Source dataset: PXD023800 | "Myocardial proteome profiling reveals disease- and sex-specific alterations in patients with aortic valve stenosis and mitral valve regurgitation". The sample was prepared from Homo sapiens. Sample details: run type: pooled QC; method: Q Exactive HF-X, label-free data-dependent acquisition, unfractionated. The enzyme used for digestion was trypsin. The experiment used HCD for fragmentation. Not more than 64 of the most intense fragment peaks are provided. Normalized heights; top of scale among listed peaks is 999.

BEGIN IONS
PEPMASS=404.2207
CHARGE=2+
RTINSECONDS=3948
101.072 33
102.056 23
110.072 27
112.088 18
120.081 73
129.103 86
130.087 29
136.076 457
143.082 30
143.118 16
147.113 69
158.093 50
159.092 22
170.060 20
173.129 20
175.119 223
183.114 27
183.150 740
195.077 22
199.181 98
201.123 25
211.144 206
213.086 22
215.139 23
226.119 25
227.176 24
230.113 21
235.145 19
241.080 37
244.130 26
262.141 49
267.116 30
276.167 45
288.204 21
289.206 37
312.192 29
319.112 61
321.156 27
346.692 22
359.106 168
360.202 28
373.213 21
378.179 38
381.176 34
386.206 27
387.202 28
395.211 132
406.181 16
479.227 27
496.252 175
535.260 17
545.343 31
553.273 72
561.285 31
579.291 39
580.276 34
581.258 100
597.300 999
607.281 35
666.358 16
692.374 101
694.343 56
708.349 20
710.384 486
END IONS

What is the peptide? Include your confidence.
  TLPTGYR 95%

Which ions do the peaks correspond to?
112.09: imm. R-NH3
136.08: imm. Y
158.09: y1-NH3
175.12: y1
215.14: b2
312.19: b3
321.16: y2-NH3
378.18: y3-NH3
479.23: y4-NH3
496.25: y4

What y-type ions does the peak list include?
y1 and y4.